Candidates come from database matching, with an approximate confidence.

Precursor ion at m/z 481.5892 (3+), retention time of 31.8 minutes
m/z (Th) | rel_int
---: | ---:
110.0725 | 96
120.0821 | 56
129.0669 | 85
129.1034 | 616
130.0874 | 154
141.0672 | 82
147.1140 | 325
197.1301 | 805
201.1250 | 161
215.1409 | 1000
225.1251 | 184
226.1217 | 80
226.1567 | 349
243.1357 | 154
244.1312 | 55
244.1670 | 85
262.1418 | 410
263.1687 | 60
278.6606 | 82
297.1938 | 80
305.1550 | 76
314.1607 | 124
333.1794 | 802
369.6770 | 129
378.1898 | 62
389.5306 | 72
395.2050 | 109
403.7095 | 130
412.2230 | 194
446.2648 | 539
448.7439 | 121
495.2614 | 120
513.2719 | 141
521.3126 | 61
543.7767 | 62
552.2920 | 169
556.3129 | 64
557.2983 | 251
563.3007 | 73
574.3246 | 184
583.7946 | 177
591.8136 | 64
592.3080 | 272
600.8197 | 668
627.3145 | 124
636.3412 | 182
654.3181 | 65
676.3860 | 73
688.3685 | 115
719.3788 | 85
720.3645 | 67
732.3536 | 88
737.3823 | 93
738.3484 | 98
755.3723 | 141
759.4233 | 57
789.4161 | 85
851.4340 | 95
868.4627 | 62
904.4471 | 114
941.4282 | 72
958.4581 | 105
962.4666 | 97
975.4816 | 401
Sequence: ELPKADTNQLADK
Assignment confidence: very strong, 99%
Modifications: none
Chemical formula: C61H103N17O23
Precursor error: +3.1 ppm
Protein match: Trans-Golgi network integral membrane protein 2 (TGOLN2, O43493)
Assignments: 129.1034 y1-H2O, 130.0874 y1-NH3, 147.1140 y1, 215.1409 a2, 225.1251 b2-H2O, 226.1567 int(PK), 243.1357 b2, 244.1312 y2-H2O, 262.1418 y2, 278.6606 y5-H2O^2, 297.1938 int(PKA), 333.1794 y3, 412.2230 int(PKAD), 446.2648 y4, 513.2719 int(PKADT), 521.3126 b5-H2O, 543.7767 y10-NH3^2, 552.2920 y10^2, 556.3129 y5-H2O, 557.2983 y5-NH3, 574.3246 y5, 591.8136 y11-H2O^2, 592.3080 y11-NH3^2, 600.8197 y11^2, 627.3145 int(PKADTN), 636.3412 b6-H2O, 688.3685 y6, 737.3823 b7-H2O, 789.4161 y7, 851.4340 b8-H2O, 904.4471 y8, 958.4581 y9-NH3, 975.4816 y9

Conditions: Species sampled: Homo sapiens. Digestion: trypsin. Peptides were fragmented with HCD.